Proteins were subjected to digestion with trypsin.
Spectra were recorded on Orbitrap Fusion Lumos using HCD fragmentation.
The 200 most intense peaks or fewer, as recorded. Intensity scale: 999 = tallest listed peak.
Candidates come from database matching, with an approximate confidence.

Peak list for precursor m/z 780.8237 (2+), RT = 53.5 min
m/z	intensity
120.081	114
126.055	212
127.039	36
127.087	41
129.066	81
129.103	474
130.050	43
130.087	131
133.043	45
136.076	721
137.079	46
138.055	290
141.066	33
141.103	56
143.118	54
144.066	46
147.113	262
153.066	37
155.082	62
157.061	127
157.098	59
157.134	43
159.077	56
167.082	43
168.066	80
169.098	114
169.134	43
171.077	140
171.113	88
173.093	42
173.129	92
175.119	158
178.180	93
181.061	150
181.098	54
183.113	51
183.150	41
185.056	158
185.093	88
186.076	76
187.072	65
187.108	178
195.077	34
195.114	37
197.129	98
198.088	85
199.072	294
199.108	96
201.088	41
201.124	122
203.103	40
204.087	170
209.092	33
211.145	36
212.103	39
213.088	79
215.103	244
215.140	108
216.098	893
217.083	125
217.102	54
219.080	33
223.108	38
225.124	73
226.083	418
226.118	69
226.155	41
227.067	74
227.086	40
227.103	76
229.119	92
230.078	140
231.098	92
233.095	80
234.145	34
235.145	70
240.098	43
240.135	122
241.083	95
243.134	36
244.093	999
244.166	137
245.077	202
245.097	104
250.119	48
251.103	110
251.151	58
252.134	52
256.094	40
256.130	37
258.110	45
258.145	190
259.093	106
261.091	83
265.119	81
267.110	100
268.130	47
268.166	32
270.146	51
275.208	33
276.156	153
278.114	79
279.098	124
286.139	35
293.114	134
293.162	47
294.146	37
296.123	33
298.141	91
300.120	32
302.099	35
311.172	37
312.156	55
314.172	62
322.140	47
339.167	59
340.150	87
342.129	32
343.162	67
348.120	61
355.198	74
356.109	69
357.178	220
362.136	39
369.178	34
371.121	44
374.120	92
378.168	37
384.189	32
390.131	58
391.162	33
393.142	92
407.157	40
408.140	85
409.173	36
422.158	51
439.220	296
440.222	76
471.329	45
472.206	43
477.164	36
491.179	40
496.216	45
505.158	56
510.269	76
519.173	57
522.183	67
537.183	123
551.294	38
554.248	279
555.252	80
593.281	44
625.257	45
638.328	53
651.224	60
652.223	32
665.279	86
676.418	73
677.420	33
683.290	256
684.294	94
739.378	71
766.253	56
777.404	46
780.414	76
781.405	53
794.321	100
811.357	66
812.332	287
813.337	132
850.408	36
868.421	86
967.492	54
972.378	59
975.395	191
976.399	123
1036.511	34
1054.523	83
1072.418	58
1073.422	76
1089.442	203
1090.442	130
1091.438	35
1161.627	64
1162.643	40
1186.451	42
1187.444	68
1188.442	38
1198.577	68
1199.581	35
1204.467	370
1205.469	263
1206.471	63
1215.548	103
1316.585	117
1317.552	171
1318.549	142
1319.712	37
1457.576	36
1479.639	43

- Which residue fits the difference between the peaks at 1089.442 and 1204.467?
  The spacing comes out at 115.025. That corresponds to aspartate (D), residue mass 115.027.

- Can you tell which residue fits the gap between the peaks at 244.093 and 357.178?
  The match is leucine or isoleucine (L/I): gap 113.085, residue mass 113.084.

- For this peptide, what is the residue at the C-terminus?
  That is lysine (K).

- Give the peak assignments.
  244.09 (b2); 216.10 (a2); 136.08 (imm. Y); 129.10 (y1-H2O); 226.08 (b2-H2O); 1204.47 (y9); 439.22 (y3); 812.33 (y6); 554.25 (y4); 1205.47 (y9 isotope); 147.11 (y1); 683.29 (y5); 357.18 (b3); 1089.44 (y8); 245.08 (ED internal); 975.40 (y7); 258.15 (y2-H2O); 1317.55 (y10); 276.16 (y2); 1318.55 (y10 isotope); 230.08 (DN internal); 293.11 (YE internal); 813.34 (y6 isotope); 130.09 (y1-NH3); 1090.44 (y8 isotope); 217.08 (ED-CO internal); 279.10 (DY internal); 537.18 (YEED internal); 976.40 (y7 isotope); 201.12 (ID-CO internal); 251.10 (DY-CO internal); 215.14 (EI-CO internal); 259.09 (EE internal); 245.10 (b2 isotope); 794.32 (y6-H2O); 241.08 (EE-H2O internal); 684.29 (y5 isotope); 231.10 (EE-CO internal); 229.12 (ID internal); 393.14 (DNY internal); 374.12 (EED internal); 340.15 (b3-NH3); 665.28 (y5-H2O); 408.14 (EDY internal); 265.12 (YE-CO internal); 555.25 (y4 isotope); 278.11 (NY internal); 440.22 (y3 isotope); 1073.42 (y8-NH3 isotope); 227.07 (b2-NH3); 225.12 (EI-H2O internal); 356.11 (EED-H2O internal); 1187.44 (y9-NH3); 522.18 (DNYE internal); 343.16 (IDN internal); 1206.47 (y9 2nd isotope); 339.17 (b3-H2O); 1072.42 (y8-NH3); 390.13 (EDY-H2O internal); 217.10 (a2 isotope); 422.16 (YEE internal); 250.12 (NY-CO internal); 137.08 (imm. Y isotope); 472.21 (b4); 1186.45 (y9-H2O); 407.16 (NYE internal); 1188.44 (y9-NH3 isotope); 243.13 (EI internal); 1091.44 (y8 2nd isotope)

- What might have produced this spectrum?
  NEIDNYEEDYQ[+0.9840]K (near certain, 99%)

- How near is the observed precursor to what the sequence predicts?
  That is an error of +4.2 ppm, since the calculated m/z is 780.8205.

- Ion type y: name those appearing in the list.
  y1, y2, y3, y4, y5, y6, y7, y8, y9 and y10.

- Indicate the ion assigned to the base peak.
  The peak at m/z 244.093 is assigned to b2, which represents the first 2 residues (NE), charge 1+.